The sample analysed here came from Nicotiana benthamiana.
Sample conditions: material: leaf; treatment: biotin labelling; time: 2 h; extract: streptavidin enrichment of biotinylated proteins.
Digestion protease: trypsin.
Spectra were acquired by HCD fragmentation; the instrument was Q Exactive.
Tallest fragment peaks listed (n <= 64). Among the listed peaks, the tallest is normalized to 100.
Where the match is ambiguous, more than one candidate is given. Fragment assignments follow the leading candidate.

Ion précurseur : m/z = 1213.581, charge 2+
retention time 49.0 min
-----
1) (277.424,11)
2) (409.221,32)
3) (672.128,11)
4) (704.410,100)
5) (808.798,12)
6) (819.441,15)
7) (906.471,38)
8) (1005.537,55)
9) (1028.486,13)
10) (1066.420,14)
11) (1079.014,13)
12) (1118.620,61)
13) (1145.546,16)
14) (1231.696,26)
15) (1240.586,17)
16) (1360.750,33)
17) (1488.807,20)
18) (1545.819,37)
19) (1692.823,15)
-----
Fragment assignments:
409.221	y3
704.410	y6
819.441	y7
906.471	y8
1005.537	y9
1118.620	y10
1231.696	y11
1360.750	y12
1488.807	y14
1545.819	y15
1066.420	b10
Peptide call: DLQDDFM[Oxidation]GGAEIIVSDPVVSFR, probability 90%
Modifications: oxidation on M7; Bond coverage: 10 of 21; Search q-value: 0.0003; Residues the ladder does not order: D1-M7, G9-A10, P17-V19, S20-R22